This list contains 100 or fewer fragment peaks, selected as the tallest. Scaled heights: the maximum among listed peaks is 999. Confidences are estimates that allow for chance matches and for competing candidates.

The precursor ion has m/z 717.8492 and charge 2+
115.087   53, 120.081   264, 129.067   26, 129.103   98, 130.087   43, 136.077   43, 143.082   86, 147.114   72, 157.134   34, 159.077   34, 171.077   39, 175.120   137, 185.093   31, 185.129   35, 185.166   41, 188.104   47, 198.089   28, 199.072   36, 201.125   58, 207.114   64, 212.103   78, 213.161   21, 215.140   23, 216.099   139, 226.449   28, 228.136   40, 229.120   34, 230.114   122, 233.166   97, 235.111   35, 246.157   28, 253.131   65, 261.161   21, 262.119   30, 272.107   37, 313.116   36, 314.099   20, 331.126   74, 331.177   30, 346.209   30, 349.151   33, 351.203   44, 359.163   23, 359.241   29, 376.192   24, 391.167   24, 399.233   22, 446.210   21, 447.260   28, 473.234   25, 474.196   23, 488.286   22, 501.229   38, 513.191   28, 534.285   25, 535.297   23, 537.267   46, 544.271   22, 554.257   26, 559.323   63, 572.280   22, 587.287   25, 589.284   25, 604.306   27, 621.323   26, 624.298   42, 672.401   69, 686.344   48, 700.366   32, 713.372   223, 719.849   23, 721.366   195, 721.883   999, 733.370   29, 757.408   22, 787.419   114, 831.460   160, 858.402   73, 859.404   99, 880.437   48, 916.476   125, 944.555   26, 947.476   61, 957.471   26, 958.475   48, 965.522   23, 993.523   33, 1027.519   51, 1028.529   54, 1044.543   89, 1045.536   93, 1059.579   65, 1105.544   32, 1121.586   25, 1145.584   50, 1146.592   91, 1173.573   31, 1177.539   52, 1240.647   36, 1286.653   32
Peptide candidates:
  ASMTQEDLAELAR - 0.90
Calculated monoisotopic mass: 1433.6820 Da
Precursor mass error: +1.3 ppm
Bond coverage: 10 of 12
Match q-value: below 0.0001
Precursor neutral mass: 1433.684 Da
Residues whose order the peaks leave open: A1-S2, E6-D7
Assignments:
159.077,b2
175.120,y1
246.157,y2
272.107,b3-H2O
359.241,y3
391.167,b4
488.286,y4
559.323,y5
672.401,y6
916.476,y8
1027.519,y9-NH3
1028.529,y9-NH3 isotope
1044.543,y9
1145.584,y10
Likely interfering peptide: NTDFVAYSGEGFK, charge 2, m/z 717.83; its peaks: y1 147.114, b2 216.099, b3 331.126, y3 351.203, y5 537.267, y6 624.298, y8 858.402, y9 957.471

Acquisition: Proteins were digested with trypsin. The peptide ions were fragmented by HCD.